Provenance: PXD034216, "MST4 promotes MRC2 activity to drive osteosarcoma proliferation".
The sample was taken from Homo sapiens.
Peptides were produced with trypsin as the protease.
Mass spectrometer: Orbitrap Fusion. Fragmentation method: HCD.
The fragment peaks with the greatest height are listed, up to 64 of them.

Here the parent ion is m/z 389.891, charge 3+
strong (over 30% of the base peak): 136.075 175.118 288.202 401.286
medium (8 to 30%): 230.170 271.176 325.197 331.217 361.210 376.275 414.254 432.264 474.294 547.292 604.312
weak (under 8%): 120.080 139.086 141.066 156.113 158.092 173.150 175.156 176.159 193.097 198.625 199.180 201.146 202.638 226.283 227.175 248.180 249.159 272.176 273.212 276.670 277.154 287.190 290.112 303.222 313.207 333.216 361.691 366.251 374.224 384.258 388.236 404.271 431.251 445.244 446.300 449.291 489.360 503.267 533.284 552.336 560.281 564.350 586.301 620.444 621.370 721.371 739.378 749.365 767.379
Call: [+229.1629]-TTDGYLLR, 99%
Modifications: a TMT 6/10/11-plex tag on the N-terminus
Theoretical neutral mass: 1166.6498 Da
Source protein: Small ribosomal subunit protein eS1 (RPS3A, P61247)
Location: 129-136
Residues the ladder does not order: none
Matched peaks: y1 at 175.118, y2 at 288.202, y3 at 401.286, y3 2+ at 201.146, y4 at 564.350, y5 at 621.370, b1 at 331.217, b2 at 432.264, b3 at 547.292, b4 at 604.312, b5 at 767.379, y1-NH3 at 158.092, y2-NH3 at 271.176, y3-NH3 at 384.258, b2-H2O at 414.254, b4-H2O at 586.301, b5-H2O at 749.365, a1 at 303.222, a2 at 404.271, a5 at 739.378, int(LL-CO) at 199.180, int(LL) at 227.175, int(YL-CO) at 249.159, int(YL) at 277.154, Imm-Y at 136.075, tag ion at 230.170